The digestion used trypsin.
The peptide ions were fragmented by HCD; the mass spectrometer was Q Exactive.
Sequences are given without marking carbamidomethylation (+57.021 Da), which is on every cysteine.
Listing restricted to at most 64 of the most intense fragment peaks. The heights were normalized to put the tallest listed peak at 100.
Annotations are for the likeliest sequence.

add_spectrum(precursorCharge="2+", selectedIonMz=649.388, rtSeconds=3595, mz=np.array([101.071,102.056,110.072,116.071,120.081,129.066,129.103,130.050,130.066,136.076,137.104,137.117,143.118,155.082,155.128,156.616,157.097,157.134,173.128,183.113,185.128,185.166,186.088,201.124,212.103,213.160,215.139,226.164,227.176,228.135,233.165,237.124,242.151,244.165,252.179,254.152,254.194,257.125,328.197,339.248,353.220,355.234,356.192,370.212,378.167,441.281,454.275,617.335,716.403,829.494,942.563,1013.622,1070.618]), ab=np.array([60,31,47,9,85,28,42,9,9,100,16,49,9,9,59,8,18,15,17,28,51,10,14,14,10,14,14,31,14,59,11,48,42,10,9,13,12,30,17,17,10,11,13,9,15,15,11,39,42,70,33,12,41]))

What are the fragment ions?
155.128 y1, 226.164 y2, 339.248 y3, 454.275 y4, 617.335 y5, 716.403 y6, 829.494 y7, 942.563 y8, 1013.622 y9, 1070.618 y10, 129.066 b2, 228.135 b3, 356.192 b5, 137.117 y1-H2O, 101.071 a2, 328.197 a5, 129.103 int(VG-CO), 157.097 int(VG), 157.134 int(AL-CO), 185.128 int(AL), 185.166 int(LV-CO), 213.160 int(LV), 227.176 int(LL), 242.151 int(GAL), 355.234 int(GALL), 378.167 int(VYD), 136.076 imm(Y)

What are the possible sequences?
GAVGALLVYDIAK[+8.0142]
Reliability: 99%

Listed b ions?
b2, b3 and b5.

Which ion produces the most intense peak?
The signal at m/z 136.076 is annotated imm(Y): the immonium ion of tyrosine.

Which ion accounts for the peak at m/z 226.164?
m/z 226.164 is assigned as y2, that is, the last 2 residues (AK), charge 1+.